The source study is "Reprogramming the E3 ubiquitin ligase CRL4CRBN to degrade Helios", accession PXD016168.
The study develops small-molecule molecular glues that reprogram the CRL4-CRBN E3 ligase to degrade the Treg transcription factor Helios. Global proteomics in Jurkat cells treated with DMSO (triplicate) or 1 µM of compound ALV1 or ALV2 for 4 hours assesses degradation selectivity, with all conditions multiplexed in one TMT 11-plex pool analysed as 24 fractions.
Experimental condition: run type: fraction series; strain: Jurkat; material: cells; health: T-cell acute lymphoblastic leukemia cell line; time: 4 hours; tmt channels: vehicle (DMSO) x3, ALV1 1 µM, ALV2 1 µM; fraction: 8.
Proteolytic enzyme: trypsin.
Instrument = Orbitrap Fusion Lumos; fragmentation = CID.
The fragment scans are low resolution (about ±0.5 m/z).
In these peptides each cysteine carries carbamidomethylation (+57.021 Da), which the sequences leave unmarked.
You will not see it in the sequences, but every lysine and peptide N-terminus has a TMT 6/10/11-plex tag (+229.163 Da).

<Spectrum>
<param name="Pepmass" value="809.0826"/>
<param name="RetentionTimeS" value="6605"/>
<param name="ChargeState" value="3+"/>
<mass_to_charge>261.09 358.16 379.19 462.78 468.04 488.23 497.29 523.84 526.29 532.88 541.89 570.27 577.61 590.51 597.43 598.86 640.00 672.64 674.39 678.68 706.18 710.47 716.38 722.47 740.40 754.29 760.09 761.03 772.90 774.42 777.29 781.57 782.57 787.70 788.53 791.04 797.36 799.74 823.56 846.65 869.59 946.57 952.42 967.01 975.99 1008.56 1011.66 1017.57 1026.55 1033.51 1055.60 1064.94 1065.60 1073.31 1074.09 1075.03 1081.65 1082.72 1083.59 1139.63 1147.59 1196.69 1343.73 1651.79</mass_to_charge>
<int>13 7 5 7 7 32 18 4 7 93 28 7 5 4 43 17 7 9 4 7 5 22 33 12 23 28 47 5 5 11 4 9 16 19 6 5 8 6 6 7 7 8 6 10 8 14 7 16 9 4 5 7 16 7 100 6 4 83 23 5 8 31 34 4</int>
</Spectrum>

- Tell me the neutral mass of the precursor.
  From (m/z − 1.00728) × 3 we get 2424.226 Da.

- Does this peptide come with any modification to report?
  Modifications to report: none.

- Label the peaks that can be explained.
  261.09: y2; 774.42: y7; 946.57: y9; 1033.51: y10; 1147.59: y11; 1343.73: y13; 358.16: b1; 526.29: b3; 597.43: b4; 823.56: b6; 1011.66: b8; 1082.72: b9; 541.89: b9^2; 640.00: b11^2; 740.40: b13^2; 1651.79: b15; 975.99: b18^2; 1026.55: b19^2; 1139.63: b21^2; 1065.60: b9-17; 760.09: b14-18^2; 967.01: b18-18^2; 1017.57: b19-18^2; 1074.09: b20-18^2; 1083.59: b9+i

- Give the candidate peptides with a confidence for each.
  QPAAPETSAPVNSGDPTTTILE
Probability correct: 99%
Other possibilities: none

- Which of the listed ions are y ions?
  y2, y7, y9, y10, y11 and y13.

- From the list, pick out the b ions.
  b1, b3, b4, b6, b8, b9, b11, b13, b15, b18, b19 and b21.